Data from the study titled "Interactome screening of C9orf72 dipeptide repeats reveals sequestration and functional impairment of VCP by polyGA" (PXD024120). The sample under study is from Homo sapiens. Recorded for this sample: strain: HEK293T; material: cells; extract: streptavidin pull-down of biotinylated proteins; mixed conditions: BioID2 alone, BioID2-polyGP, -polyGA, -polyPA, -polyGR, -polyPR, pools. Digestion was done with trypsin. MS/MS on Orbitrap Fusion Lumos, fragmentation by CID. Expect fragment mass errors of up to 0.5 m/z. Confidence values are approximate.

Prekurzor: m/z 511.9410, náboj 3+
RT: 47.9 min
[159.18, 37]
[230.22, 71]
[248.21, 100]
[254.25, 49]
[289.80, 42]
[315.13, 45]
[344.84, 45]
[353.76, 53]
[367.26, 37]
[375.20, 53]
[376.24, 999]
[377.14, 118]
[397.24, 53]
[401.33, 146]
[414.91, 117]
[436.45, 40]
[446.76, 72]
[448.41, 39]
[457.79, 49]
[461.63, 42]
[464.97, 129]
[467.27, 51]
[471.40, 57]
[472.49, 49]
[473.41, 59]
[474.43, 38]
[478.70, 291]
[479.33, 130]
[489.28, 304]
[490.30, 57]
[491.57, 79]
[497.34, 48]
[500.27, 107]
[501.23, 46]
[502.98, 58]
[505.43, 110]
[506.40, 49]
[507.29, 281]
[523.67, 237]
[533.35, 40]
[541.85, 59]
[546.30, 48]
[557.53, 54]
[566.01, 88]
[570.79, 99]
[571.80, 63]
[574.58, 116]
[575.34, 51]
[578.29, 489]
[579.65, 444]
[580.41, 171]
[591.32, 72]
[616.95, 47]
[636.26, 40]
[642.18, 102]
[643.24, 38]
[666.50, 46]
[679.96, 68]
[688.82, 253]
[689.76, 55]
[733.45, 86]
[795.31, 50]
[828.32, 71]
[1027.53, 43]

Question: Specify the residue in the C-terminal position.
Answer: Lysine (K)

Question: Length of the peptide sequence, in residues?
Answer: It contains 10 residues.

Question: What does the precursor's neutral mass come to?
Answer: The neutral mass is 1532.801 Da, from (m/z − 1.00728) × 3.

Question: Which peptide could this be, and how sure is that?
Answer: LHDLYWQAMK(tmt), probability 99%

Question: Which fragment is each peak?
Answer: y1 (376.24) | y2 (507.29) | y3 (578.29) | y5^2 (446.76) | b6 (828.32) | b6^2 (414.91) | b7^2 (478.70) | b8 (1027.53) | b9^2 (579.65) | y2-H2O (489.28) | b8-H2O^2 (505.43) | b9-H2O^2 (570.79) | y8^2 or b5 (642.18) | imm. W (159.18) | y1 13C (377.14)